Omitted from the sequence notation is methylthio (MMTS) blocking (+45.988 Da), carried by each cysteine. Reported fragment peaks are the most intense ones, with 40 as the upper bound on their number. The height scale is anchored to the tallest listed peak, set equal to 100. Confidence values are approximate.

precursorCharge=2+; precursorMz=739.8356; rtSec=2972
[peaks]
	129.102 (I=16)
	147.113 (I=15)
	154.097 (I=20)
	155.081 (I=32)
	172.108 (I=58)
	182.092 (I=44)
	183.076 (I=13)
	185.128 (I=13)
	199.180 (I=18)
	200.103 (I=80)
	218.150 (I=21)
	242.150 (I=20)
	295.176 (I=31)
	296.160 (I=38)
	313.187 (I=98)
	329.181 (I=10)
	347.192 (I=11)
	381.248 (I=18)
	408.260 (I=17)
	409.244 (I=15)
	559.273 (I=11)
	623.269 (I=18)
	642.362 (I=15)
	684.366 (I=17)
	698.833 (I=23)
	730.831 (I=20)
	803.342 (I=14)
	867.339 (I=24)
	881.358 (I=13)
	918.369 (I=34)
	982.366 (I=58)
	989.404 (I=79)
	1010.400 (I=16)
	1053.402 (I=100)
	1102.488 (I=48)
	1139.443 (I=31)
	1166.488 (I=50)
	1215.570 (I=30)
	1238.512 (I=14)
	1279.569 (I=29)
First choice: QALLADEDM(+15.99)EEAK (confident)
Modifications: oxidation on M9
Matched intensity: 81%
Cleavages seen: 9 of 12
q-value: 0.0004
From protein: dynamin GTPase (AXG93_1838s1110, A0A176WGT2)
Residues: 15-27
Measured neutral mass: 1477.657 Da
Order taken from the database: Q1-A2, E7-D8, M9-E10
What each peak is: 129.102 is y1-18; 147.113 is y1; 172.108 is a2; 182.092 is b2-18; 183.076 is b2-17; 185.128 is internal-AL; 200.103 is b2; 218.150 is y2; 295.176 is b3-18; 296.160 is b3-17; 313.187 is b3; 329.181 is y3-18; 347.192 is y3; 408.260 is b4-18; 409.244 is b4-17; 559.273 is y5-64; 623.269 is y5; 730.831 is precursor-18^2; 803.342 is y7-64; 867.339 is y7; 918.369 is y8-64; 982.366 is y8; 989.404 is y9-64; 1053.402 is y9; 1102.488 is y10-64; 1166.488 is y10; 1215.570 is y11-64; 1279.569 is y11

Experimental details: The sample analysed here came from Marchantia polymorpha. The enzyme used for digestion was trypsin. MS instrument: Orbitrap Exploris 480 | fragmentation: HCD.